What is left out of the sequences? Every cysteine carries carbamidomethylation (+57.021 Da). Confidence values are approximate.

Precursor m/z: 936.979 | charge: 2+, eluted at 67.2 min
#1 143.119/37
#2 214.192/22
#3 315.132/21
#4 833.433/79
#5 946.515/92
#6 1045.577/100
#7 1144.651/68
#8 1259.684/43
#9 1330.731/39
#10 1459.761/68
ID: AVDGAEADVVIINTCAVR
Confidence: 0.90
Chemical formula: C78H133N23O28S; Calculated mass: 1871.9411 Da; Share of listed intensity explained: 92%; Residues the ladder does not order: A1-A5, I12-R18
Labelled peaks: y7 = 833.433, y8 = 946.515, y9 = 1045.577, y10 = 1144.651, y11 = 1259.684, y12 = 1330.731, y13 = 1459.761, a2 = 143.119

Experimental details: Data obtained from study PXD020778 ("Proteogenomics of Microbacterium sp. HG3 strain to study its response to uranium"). The sample derives from Microbacterium sp. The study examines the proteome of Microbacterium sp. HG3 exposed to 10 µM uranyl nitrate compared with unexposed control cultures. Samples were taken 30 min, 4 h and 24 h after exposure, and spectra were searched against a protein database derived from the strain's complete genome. Recorded for this sample: strain: HG3. The peptides come from proteins digested with trypsin. For these measurements the instrument was Q Exactive HF.